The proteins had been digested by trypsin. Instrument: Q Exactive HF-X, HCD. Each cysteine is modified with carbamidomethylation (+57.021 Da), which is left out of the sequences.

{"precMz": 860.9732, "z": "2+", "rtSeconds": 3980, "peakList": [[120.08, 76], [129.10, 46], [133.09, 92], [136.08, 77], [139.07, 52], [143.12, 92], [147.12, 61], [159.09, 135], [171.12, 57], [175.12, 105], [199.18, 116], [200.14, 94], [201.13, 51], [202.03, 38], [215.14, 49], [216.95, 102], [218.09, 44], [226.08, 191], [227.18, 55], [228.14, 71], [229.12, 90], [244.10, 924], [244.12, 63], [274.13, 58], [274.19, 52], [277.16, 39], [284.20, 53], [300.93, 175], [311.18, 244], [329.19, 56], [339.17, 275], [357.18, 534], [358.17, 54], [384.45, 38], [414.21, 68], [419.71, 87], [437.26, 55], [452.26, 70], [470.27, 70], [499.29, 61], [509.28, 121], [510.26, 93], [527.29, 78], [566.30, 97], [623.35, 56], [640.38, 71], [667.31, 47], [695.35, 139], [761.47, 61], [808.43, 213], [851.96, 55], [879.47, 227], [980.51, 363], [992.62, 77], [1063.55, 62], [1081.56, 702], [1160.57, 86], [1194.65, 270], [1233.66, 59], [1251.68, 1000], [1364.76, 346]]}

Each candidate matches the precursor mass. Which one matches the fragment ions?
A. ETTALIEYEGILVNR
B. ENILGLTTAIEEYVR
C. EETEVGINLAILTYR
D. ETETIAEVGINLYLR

Select B (ENILGLTTAIEEYVR). b and y ions matched in the spectrum: 0 for A, 15 for B, 0 for C and 0 for D.

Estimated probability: 99%
Fragment matches: 1251.68 = y11, 244.10 = b2, 1081.56 = y9, 357.18 = b3, 980.51 = y8, 1364.76 = y12, 339.17 = b3-H2O, 1194.65 = y10, 879.47 = y7, 808.43 = y6, 226.08 = b2-H2O, 695.35 = y5, 509.28 = b5-H2O, 199.18 = internal IL-CO, 175.12 = y1, 566.30 = y4, 200.14 = internal NI-CO, 510.26 = b5-NH3, 143.12 = internal LG-CO, 527.29 = b5, 136.08 = immonium Y, 228.14 = internal NI, 640.38 = b6, 452.26 = b4-H2O, 470.27 = b4, 1063.55 = y9-H2O, 499.29 = a5, 1233.66 = y11-H2O, 171.12 = internal LG, 623.35 = b6-NH3, 329.19 = a3, 227.18 = internal IL, 437.26 = y3, 851.96 = p-H2O++, 284.20 = internal ILG, 274.19 = y2, 215.14 = internal LT